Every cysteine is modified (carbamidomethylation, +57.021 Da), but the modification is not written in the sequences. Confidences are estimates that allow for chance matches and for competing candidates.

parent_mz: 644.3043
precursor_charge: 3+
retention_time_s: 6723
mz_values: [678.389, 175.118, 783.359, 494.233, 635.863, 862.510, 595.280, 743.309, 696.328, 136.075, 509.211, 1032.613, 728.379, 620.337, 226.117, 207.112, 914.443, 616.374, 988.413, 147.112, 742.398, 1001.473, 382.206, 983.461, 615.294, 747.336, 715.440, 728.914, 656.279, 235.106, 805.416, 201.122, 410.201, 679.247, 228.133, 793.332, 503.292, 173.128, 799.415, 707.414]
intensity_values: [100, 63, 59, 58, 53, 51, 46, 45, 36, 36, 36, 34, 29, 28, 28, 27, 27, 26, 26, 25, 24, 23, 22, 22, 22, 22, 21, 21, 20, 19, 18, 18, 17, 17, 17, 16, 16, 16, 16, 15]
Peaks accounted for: y1 (175.118), y7 (783.359), y4 (494.233), y5 (595.280), y6 (696.328), b6 (728.379), b8 (914.443), b9 (1001.473), b9-H2O (983.461), b5 (615.294), b7 (799.415)
What it could be: {"KLEDEIADSFSTTGFDR": 0.99}
Formula: C83H127N21O32 | Intensity explained: 33% | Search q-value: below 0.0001 | Protein match: BCL2 like 13 (bcl2l13, A0A671UDI9) | Residues: 69-85 | Species: Sparus aurata | Precursor neutral mass: 1929.891 Da | Residues whose order the peaks leave open: K1-E5, G14-D16

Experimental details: This sample is of Sparus aurata origin. Sample details: material: skin mucus; treatment: hypoxia. Peptides were generated by digestion with trypsin. What were the spectra measured on? Q Exactive.